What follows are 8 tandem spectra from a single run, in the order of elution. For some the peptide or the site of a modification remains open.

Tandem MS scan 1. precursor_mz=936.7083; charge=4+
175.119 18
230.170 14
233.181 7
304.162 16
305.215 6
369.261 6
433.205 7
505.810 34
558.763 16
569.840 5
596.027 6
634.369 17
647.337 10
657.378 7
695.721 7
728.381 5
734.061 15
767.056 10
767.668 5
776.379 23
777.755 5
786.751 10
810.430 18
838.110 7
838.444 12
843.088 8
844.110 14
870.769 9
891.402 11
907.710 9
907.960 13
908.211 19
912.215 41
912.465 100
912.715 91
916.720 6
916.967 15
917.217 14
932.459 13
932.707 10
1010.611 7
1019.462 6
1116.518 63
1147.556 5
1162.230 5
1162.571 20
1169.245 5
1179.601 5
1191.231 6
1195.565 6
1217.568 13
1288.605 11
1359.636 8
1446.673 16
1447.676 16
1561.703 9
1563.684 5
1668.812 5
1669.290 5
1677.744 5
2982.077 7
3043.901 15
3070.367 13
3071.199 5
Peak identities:
* 175.12 = y1
* 304.16 = y2
* 433.21 = y3
* 647.34 = y5
* 776.38 = y6
* 891.40 = y7
* 1019.46 = y8
* 1116.52 = y9
* 558.76 = y9^2
* 1217.57 = y10
* 1288.61 = y11
* 1359.64 = y12
* 1446.67 = y13
* 1561.70 = y14
* 369.26 = b1^2
* 1010.61 = b4
* 505.81 = b4^2
* 569.84 = b6^2
* 596.03 = b9^3
* 634.37 = b10^3
* 728.38 = b12^3
* 843.09 = b16^3
* 1147.56 = b24^3
* 912.22 = p-H3PO4^4
* 932.46 = p-NH3^4
* 305.22 = cleaved tag
* 912.47 = p-H3PO4^4 13C
* 912.72 = p-H3PO4^4 13C2
* 932.71 = p-NH3^4 13C
* 1447.68 = y13 13C
Proposed sequence: (+304.21)-K(+304.21)SADAGSQK(+304.21)DS(+79.97)DDSAATPQDETIEER
Confidence: weak
Lower-ranked matches: (+304.21)-K(+304.21)SADAGS(+79.97)QK(+304.21)DSDDSAATPQDETIEER (weak)

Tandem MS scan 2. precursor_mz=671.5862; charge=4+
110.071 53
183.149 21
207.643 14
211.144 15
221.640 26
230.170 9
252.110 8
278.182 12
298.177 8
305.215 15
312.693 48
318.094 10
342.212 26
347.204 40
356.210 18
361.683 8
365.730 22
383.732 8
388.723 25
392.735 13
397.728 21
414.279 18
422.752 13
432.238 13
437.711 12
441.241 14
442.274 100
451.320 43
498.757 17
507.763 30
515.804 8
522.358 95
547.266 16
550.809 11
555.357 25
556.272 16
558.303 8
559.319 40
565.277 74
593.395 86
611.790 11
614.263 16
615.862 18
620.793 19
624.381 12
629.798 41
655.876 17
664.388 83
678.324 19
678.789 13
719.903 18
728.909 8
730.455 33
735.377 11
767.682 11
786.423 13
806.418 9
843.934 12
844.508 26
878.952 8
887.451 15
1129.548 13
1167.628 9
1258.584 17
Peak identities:
* 451.32 = y1
* 522.36 = y2
* 593.40 = y3
* 730.46 = y4
* 365.73 = y4^2
* 422.75 = y5^2
* 515.80 = y7^2
* 559.32 = y8^2
* 615.86 = y9^2
* 664.39 = y10^2
* 728.91 = y11^2
* 786.42 = y12^2
* 843.93 = y13^2
* 887.45 = y14^2
* 442.27 = b1
* 221.64 = b1^2
* 555.36 = b2
* 278.18 = b2^2
* 361.68 = b3^2
* 614.26 = b8^2
* 678.79 = b9^2
* 550.81 = y8-NH3^2
* 655.88 = y10-NH3^2
* 719.90 = y11-H2O^2
* 624.38 = b3-H3PO4
* 312.69 = b3-H3PO4^2
* 356.21 = b4-H3PO4^2
* 507.76 = b7-H3PO4^2
* 1129.55 = b8-H3PO4
* 565.28 = b8-H3PO4^2
* 1258.58 = b9-H3PO4
* 629.80 = b9-H3PO4^2
* 678.32 = b10-H3PO4^2
* 414.28 = a1
* 183.15 = PL-CO internal
* 211.14 = PL internal
* 252.11 = NH internal
* 298.18 = PLS internal
* 318.09 = SDD internal
* 110.07 = immonium H
* 305.22 = cleaved tag
Proposed sequence: (+304.21)-HLS(+79.97)STSDDEPLSSVNHAAK(+304.21)
Confidence: very strong

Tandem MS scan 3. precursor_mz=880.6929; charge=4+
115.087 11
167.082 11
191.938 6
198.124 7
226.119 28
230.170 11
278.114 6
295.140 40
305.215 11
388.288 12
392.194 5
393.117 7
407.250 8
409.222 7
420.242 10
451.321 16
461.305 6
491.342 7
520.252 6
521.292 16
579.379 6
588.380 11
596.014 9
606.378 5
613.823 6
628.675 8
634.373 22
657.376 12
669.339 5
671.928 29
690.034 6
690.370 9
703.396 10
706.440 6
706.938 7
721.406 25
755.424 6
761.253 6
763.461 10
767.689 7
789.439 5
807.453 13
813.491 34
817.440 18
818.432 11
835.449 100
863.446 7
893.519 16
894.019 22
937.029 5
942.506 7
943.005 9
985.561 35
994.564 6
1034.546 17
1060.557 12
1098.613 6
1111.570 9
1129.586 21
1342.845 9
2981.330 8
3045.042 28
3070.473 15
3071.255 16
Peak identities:
* 451.32 = y1
* 588.38 = y2
* 813.49 = y4
* 407.25 = y4^2
* 1342.85 = y6
* 671.93 = y6^2
* 755.42 = y7^2
* 942.51 = y10^2
* 628.68 = y10^3
* 1034.55 = y12^2
* 690.03 = y12^3
* 420.24 = b1
* 521.29 = b2
* 634.37 = b3
* 721.41 = b4
* 835.45 = b5
* 1060.56 = b7
* 706.44 = y7-H3PO4^2
* 763.46 = y8-H3PO4^2
* 893.52 = y10-H3PO4^2
* 937.03 = y11-H3PO4^2
* 985.56 = y12-H3PO4^2
* 703.40 = b4-H2O
* 817.44 = b5-H2O
* 1129.59 = b8-H3PO4
* 606.38 = a3
* 807.45 = a5
* 198.12 = PQ-CO internal
* 226.12 = PQ internal
* 278.11 = YN internal
* 393.12 = PQS(+79.97) internal
* 305.22 = cleaved tag
* 690.37 = y12^3 13C
* 706.94 = y7-H3PO4^2 13C
* 894.02 = y10-H3PO4^2 13C
* 943.01 = y10^2 13C
Proposed sequence: (+304.21)-DTLSNPQS(+79.97)PQPSPYNS(+79.97)PK(+304.21)PQHK(+304.21)
Confidence: very strong

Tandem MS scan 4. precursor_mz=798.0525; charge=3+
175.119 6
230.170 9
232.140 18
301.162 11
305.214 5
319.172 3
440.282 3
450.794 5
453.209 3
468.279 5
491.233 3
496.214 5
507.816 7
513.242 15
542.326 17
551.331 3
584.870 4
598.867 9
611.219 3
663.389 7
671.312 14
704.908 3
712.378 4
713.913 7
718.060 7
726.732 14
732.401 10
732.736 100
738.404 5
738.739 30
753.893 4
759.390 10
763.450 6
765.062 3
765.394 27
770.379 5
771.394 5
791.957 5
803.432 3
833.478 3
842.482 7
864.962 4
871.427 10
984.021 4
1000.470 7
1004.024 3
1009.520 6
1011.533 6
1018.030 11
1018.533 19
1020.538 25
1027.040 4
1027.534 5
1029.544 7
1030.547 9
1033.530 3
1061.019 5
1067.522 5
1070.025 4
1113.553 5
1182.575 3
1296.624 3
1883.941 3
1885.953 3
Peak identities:
* 175.12 = y1
* 232.14 = y2
* 611.22 = y5
* 468.28 = b1
* 450.79 = b2^2
* 507.82 = b3^2
* 712.38 = b6^2
* 301.16 = y3-H3PO4
* 513.24 = y5-H3PO4
* 671.31 = y7-H3PO4
* 770.38 = y8-H3PO4
* 871.43 = y9-H3PO4
* 1000.47 = y10-H3PO4
* 1113.55 = y11-H3PO4
* 542.33 = b4-H3PO4^2
* 598.87 = b5-H3PO4^2
* 663.39 = b6-H3PO4^2
* 713.91 = b7-H3PO4^2
* 753.89 = b7-H2O^2
* 763.45 = b8-H3PO4^2
* 803.43 = b8-H2O^2
* 791.96 = b9-H3PO4^2
* 842.48 = b10-H3PO4^2
* 440.28 = a1
* 765.39 = p-H3PO4^3
* 305.21 = cleaved tag
Proposed sequence: (+304.21)-YK(+304.21)NS(+79.97)LETVGTPDS(+79.97)GR
Confidence: very strong

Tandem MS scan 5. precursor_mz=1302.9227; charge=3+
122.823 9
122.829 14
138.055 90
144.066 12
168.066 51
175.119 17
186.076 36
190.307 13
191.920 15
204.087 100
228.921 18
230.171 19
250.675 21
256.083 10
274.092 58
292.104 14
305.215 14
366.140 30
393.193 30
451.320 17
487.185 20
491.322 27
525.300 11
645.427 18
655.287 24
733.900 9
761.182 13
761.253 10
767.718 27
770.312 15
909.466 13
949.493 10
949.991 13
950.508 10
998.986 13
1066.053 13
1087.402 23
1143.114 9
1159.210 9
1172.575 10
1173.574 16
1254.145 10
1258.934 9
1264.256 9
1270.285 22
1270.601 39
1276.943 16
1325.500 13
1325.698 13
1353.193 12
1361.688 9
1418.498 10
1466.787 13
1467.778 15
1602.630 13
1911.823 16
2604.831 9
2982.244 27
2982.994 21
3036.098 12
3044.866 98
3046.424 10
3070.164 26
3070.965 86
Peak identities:
* 175.12 = y1
* 393.19 = y3
* 655.29 = y5
* 770.31 = y6
* 1087.40 = y9
* 1418.50 = y12
* 1602.63 = y14
* 1911.82 = y17
* 1172.58 = y18^2
* 525.30 = b2
* 1353.19 = b19^2
* 909.47 = b6-H3PO4
* 949.49 = b12-H3PO4^2
* 1361.69 = b20-H3PO4^2
* 1270.29 = p-H3PO4^3
* 305.22 = cleaved tag
* 949.99 = b12-H3PO4^2 13C
Proposed sequence: (+304.21)-GYSS(+79.97)LDQSPDEK(+304.21)PLVALDTDSDDDFDMSR
Confidence: weak
Lower-ranked matches: (+304.21)-GYS(+79.97)SLDQSPDEK(+304.21)PLVALDTDSDDDFDMSR (weak)

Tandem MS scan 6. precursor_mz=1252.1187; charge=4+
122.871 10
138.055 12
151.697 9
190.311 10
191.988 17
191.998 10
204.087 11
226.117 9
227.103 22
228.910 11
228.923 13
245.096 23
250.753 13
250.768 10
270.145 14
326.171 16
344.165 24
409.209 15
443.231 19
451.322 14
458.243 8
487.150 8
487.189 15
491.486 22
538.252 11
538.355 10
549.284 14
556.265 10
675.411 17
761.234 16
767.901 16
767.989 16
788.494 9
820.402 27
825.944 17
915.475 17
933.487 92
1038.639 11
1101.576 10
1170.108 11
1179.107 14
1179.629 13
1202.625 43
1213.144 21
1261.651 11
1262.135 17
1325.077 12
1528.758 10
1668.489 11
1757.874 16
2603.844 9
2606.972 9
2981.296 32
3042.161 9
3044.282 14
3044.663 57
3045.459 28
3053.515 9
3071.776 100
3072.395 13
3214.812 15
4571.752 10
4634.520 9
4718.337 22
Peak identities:
* 451.32 = y1
* 538.36 = y2
* 675.41 = y3
* 788.49 = y4
* 1038.64 = y6
* 549.28 = b2
* 820.40 = b5
* 933.49 = b6
* 1101.58 = b8
* 1202.63 = b9
* 1757.87 = b14
* 3053.52 = y25-H3PO4
* 915.48 = b6-H2O
* 270.15 = PAT internal
* 326.17 = PEV internal
* 344.17 = PM(+15.99)V internal
* 443.23 = PM(+15.99)VV internal
* 556.27 = PEVTE internal
Proposed sequence: (+304.21)-DEPSSLPATPEVTEPM(+15.99)VVSVPSLES(+79.97)PSLPESS(+79.97)PNHILHSK(+304.21)
Confidence: very weak
Lower-ranked matches: (+304.21)-DEPSSLPATPEVTEPM(+15.99)VVSVPSLES(+79.97)PSLPES(+79.97)SPNHILHSK(+304.21) (very weak); (+304.21)-DEPSSLPATPEVTEPM(+15.99)VVSVPSLES(+79.97)PS(+79.97)LPESSPNHILHSK(+304.21) (very weak); (+304.21)-DEPSSLPATPEVTEPM(+15.99)VVSVPSLESPSLPES(+79.97)S(+79.97)PNHILHSK(+304.21) (very weak)

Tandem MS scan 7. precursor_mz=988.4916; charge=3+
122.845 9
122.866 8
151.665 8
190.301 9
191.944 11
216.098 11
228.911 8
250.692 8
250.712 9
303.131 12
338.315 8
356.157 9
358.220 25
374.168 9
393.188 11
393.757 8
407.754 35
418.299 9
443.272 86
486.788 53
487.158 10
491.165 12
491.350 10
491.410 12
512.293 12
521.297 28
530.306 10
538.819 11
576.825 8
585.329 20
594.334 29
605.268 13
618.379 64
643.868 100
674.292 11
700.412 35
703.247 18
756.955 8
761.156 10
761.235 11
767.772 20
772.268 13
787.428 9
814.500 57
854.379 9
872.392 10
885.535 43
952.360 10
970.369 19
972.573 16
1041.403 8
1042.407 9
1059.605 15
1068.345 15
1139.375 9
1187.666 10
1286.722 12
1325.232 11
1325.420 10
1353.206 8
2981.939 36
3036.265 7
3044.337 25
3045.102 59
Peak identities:
* 491.17 = y4
* 703.25 = y6
* 1068.35 = y9
* 1139.38 = y10
* 418.30 = b1
* 618.38 = b3
* 814.50 = b5
* 885.54 = b6
* 972.57 = b7
* 1059.61 = b8
* 1187.67 = b9
* 1286.72 = b10
* 393.19 = y4-H3PO4
* 605.27 = y6-H3PO4
* 772.27 = y7-H3PO4
* 970.37 = y9-H3PO4
* 1041.40 = y10-H3PO4
* 303.13 = SSQ internal
* 374.17 = ASSQ internal
* 1042.41 = y10-H3PO4 13C
Proposed sequence: (+304.21)-LAEPVASSQVLIVAAAAPTS(+79.97)PDHS(+79.97)PA
Confidence: very strong

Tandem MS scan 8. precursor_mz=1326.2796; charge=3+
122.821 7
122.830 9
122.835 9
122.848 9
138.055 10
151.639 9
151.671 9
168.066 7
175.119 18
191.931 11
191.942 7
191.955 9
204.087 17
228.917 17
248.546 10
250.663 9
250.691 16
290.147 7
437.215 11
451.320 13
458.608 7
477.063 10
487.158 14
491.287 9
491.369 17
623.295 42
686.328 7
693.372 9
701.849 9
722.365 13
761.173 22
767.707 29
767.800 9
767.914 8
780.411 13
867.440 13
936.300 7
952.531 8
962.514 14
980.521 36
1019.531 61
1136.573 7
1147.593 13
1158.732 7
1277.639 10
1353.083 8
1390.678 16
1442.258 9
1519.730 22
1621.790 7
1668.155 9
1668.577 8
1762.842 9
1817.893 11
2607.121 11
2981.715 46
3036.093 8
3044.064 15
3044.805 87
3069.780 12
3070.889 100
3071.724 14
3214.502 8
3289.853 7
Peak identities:
* 175.12 = y1
* 290.15 = y2
* 437.22 = y3
* 623.30 = y4
* 722.37 = y5
* 1019.53 = y8
* 1147.59 = y9
* 1390.68 = y11
* 1519.73 = y12
* 693.37 = b4
* 780.41 = b5
* 867.44 = b6
* 980.52 = b7
* 962.51 = b7-H2O
* 1136.57 = b9-H3PO4
* 952.53 = a7
Proposed sequence: (+304.21)-AESTSSISS(+79.97)TNSLSAATT(+79.97)PTVENEQPSLVWFDR
Confidence: very weak
Lower-ranked matches: (+304.21)-AESTSSISS(+79.97)TNSLS(+79.97)AATTPTVENEQPSLVWFDR (very weak); (+304.21)-AESTSSISS(+79.97)TNS(+79.97)LSAATTPTVENEQPSLVWFDR (very weak); (+304.21)-AESTSSIS(+79.97)STNSLSAATT(+79.97)PTVENEQPSLVWFDR (very weak)

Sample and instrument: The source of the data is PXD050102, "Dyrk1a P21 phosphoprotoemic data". Organism(s): Mus musculus. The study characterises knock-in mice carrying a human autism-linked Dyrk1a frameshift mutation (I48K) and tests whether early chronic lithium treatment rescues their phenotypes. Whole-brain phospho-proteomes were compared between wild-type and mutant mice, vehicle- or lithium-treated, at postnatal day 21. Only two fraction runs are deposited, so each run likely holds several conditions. Sample conditions: material: whole brain; time: postnatal day 21; extract: phosphopeptide immunoaffinity enrichment. Digestion was done with trypsin. The measurements used Orbitrap Fusion as the mass spectrometer and HCD for fragmentation.